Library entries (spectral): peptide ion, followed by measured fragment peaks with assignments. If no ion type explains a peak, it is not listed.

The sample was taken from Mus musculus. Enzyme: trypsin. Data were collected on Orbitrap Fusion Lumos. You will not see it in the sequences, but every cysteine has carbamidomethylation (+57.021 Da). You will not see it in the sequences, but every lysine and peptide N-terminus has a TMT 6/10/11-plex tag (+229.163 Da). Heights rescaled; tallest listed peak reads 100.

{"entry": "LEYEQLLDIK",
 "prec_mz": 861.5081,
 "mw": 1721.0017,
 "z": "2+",
 "ms2": {"230.169": [100.0, "whole tag"], "315.259": [18.0, "a1"], "343.254": [19.2, "b1"], "376.275": [36.0, "y1"], "472.296": [41.6, "b2"], "489.359": [59.3, "y2"], "604.386": [14.3, "y3"], "607.366": [7.3, "a3"], "635.359": [13.7, "b3"], "717.471": [17.4, "y4"], "764.401": [34.8, "b4"], "852.999": [6.6, "precursor-NH3++"], "892.461": [27.8, "b5"], "1005.540": [15.6, "b6"], "1118.628": [8.2, "b7"], "1233.658": [22.0, "b8"]}}
Confidence: almost certain, 99%

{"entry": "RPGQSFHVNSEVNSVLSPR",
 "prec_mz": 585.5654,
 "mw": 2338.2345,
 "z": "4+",
 "ms2": {"110.071": [15.7, "immonium H"], "175.118": [7.1, "y1"], "202.081": [8.9, "internal-NS"], "230.170": [17.3, "whole tag"], "255.145": [10.0, "y2-NH3"], "272.171": [6.6, "y2"], "301.150": [3.2, "internal-VNS"], "331.124": [3.3, "internal-NSE"], "342.176": [3.6, "y3-NH3"], "347.192": [12.4, "b7+++"], "359.203": [7.3, "y3"], "378.221": [3.9, "b5++"], "380.214": [4.9, "b8+++"], "386.272": [3.0, "b1"], "454.277": [3.8, "y4-H2O"], "472.287": [30.1, "y4"], "571.355": [13.1, "y5"], "658.387": [17.6, "y6"], "661.351": [8.6, "b10-H2O++"], "726.367": [8.3, "b11-NH3++"], "755.405": [3.2, "y7-NH3"], "772.430": [34.9, "y7"], "841.435": [4.0, "b13++"], "871.499": [13.2, "y8"], "874.508": [8.7, "a6"], "902.502": [33.6, "b6"], "1011.567": [31.0, "a7"], "1039.562": [100.0, "b7"], "1087.574": [4.3, "y10"], "1138.630": [26.4, "b8"], "1201.619": [4.5, "y11"], "1252.673": [50.7, "b9"], "1321.695": [18.3, "b10-H2O"], "1339.705": [19.2, "b10"], "1440.753": [9.3, "a11"], "1468.748": [36.4, "b11"]}}
Confidence: almost certain, 99%

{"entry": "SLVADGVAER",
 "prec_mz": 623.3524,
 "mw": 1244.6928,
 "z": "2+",
 "ms2": {"158.092": [10.2, "y1-NH3"], "175.119": [49.8, "y1"], "230.170": [78.1, "whole tag"], "287.134": [8.7, "y2-NH3"], "289.206": [8.3, "a1"], "304.162": [6.8, "y2"], "317.201": [20.6, "b1"], "358.172": [7.5, "y3-NH3"], "375.197": [6.9, "y3"], "402.291": [7.5, "a2"], "430.286": [20.4, "b2"], "501.359": [5.6, "a3"], "529.355": [25.7, "b3"], "531.288": [100.0, "y5"], "600.391": [10.2, "b4"], "646.314": [6.3, "y6"], "715.419": [33.8, "b5"], "717.353": [10.2, "y7"], "772.440": [34.5, "b6"], "816.420": [9.7, "y8"], "843.516": [7.5, "a7"], "871.508": [20.4, "b7"], "929.505": [8.0, "y9"], "942.540": [8.4, "b8"]}}
Confidence: almost certain, 99%

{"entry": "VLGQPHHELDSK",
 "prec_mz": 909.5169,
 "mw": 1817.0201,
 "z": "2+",
 "ms2": {"110.071": [7.7, "immonium H"], "207.124": [6.3, "internal-PH-CO"], "230.170": [100.0, "whole tag"], "235.119": [17.5, "internal-PH"], "267.109": [7.2, "internal-HE"], "301.243": [35.9, "a1"], "329.238": [49.3, "b1"], "372.177": [9.1, "internal-PHH"], "376.275": [19.8, "y1"], "414.327": [5.2, "a2"], "442.322": [23.9, "b2"], "463.307": [67.8, "y2"], "479.264": [5.8, "y6++"], "495.219": [9.5, "internal-HELD"], "499.344": [34.9, "b3"], "501.220": [6.6, "internal-PHHE"], "547.794": [6.3, "y7++"], "578.334": [15.4, "y3"], "587.315": [4.8, "y8-H2O++"], "596.318": [10.8, "y8++"], "599.407": [34.5, "a4"], "614.305": [6.6, "internal-PHHEL"], "627.403": [78.4, "b4"], "691.418": [25.2, "y4"], "729.329": [10.1, "internal-PHHELD"], "745.402": [7.9, "y11++"], "802.449": [6.7, "y5-H2O"], "820.461": [25.6, "y5"], "833.519": [17.1, "a6"], "861.513": [31.0, "b6"], "901.002": [5.2, "precursor-NH3++"], "957.520": [47.4, "y6"], "970.578": [10.2, "a7"], "998.571": [13.7, "b7"], "1094.580": [13.3, "y7"], "1099.620": [5.2, "a8"], "1127.615": [10.0, "b8"], "1173.624": [5.1, "y8-H2O"], "1191.632": [54.3, "y8"], "1240.701": [6.5, "b9"], "1355.728": [21.2, "b10"], "1376.713": [8.9, "y10"], "1489.792": [13.2, "y11"]}}
Confidence: almost certain, 99%

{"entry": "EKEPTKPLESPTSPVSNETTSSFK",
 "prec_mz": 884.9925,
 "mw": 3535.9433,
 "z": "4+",
 "ms2": {"169.133": [10.4, "internal-PV-CO"], "185.092": [7.8, "internal-SP"], "197.128": [11.2, "internal-PV"], "202.082": [11.2, "internal-SN"], "230.170": [52.5, "whole tag"], "284.160": [10.8, "internal-SPV"], "331.125": [7.2, "internal-SNE"], "359.212": [9.5, "b1"], "376.276": [52.6, "y1"], "523.344": [29.2, "y2"], "580.687": [17.7, "b9+++"], "610.375": [49.6, "y3"], "697.408": [62.2, "y4"], "749.462": [8.1, "b7++"], "798.455": [50.5, "y5"], "799.125": [8.8, "b16+++"], "806.008": [8.8, "b8++"], "845.514": [15.1, "b3"], "899.502": [31.6, "y6"], "905.037": [12.5, "b10-H2O++"], "962.575": [6.8, "b11++"], "1028.545": [12.9, "y7"], "1142.579": [8.8, "y8"], "1212.597": [7.1, "y9-NH3"], "1229.624": [7.7, "y9"], "1400.872": [37.4, "b6"], "1740.051": [55.7, "b9"], "1827.083": [58.4, "b10"], "2025.182": [39.8, "b12"], "2084.222": [31.2, "a13"], "2094.205": [100.0, "b13-H2O"], "2112.216": [77.0, "b13"], "2280.345": [9.0, "a15"], "2308.337": [36.0, "b15"], "2509.408": [11.0, "b17"]}}
Confidence: almost certain, 99%

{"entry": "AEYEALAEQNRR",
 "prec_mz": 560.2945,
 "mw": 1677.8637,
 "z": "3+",
 "ms2": {"102.055": [11.5, "immonium E"], "136.075": [22.7, "immonium Y"], "175.118": [37.4, "y1"], "230.170": [100.0, "whole tag"], "273.212": [7.7, "a1"], "287.164": [9.3, "y4++"], "301.207": [9.3, "b1"], "331.217": [15.0, "y2"], "351.685": [6.3, "y5++"], "364.150": [7.6, "internal-YEA"], "402.254": [6.8, "a2"], "430.249": [35.4, "b2"], "556.294": [11.2, "y4-NH3"], "565.318": [13.9, "a3"], "593.312": [40.1, "b3"], "685.338": [15.0, "y5-NH3"], "694.361": [15.3, "a4"], "722.355": [71.1, "b4"], "756.374": [31.1, "y6-NH3"], "765.394": [6.6, "a5"], "773.399": [8.1, "y6"], "793.392": [61.3, "b5"], "869.456": [7.1, "y7-NH3"], "906.478": [10.6, "b6"], "940.497": [6.2, "y8-NH3"], "957.520": [20.9, "y8"], "977.510": [8.4, "b7"]}}
Confidence: almost certain, 99%